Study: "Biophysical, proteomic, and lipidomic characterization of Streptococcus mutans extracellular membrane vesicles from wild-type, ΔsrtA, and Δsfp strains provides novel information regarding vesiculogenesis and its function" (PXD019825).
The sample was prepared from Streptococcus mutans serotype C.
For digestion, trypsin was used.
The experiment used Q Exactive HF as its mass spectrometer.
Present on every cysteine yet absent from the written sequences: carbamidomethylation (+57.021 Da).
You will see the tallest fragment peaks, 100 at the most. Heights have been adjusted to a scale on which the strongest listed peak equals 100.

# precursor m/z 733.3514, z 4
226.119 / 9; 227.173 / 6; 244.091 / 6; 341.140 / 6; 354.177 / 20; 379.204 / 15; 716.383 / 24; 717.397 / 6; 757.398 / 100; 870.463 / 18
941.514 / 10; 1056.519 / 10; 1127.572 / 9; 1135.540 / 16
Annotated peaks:
226.119 int. PQ
227.173 b2
244.091 int. NE
354.177 int. PQQ
379.204 y6 2+
757.398 y6
941.514 y8
1056.519 b9
1127.572 b10
Best match: LLLSHQCGFASCDSGNELAIPQQWAK
Match confidence: 60%
Neutral mass: 2929.376 Da